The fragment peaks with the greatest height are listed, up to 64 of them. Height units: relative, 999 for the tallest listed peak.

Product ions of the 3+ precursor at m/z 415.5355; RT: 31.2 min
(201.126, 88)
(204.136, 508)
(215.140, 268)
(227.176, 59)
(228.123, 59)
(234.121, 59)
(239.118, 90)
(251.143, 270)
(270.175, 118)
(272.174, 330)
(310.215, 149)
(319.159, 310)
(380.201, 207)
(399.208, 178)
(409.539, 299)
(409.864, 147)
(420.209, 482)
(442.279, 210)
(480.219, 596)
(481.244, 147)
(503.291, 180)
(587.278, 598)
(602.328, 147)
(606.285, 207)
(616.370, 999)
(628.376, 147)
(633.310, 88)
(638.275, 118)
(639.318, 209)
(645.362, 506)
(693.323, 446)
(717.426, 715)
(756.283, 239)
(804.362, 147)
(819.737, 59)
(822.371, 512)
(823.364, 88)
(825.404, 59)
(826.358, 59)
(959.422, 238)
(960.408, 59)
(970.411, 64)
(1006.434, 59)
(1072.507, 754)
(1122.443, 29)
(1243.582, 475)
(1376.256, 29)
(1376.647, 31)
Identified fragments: y2 204.136; y3 319.159; y4 420.209; y5 606.285; y6 693.323; y7 822.371; y8 959.422; y8^2+ 480.219; y9 1072.507; y10^2+ 587.278; b6 639.318; b7 825.404; y7-H2O 804.362; prec-H2O^3+ 409.539; prec-NH3^3+ 409.864; internal-TI 215.140; internal-TIHE 481.244
Peptide candidates: {"ATIHESWTDGK": "99%"}
PTMs: none | Theoretical neutral mass: 1243.5833 Da | Intensity explained: 50% | Cleavages seen: 9 of 10

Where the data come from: Sampled organism(s): Oncorhynchus mykiss. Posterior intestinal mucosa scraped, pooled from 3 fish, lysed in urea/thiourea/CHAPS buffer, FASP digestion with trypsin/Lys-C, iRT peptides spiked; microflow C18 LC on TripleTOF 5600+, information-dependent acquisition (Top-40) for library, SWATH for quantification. Conditions of this sample: material: posterior intestinal mucosa; treatment: mock exposure (sterile tryptic soya broth); time: 3 days post exposure; extract: FASP tryptic digest. Protein cleavage by trypsin. Acquired on TripleTOF 5600.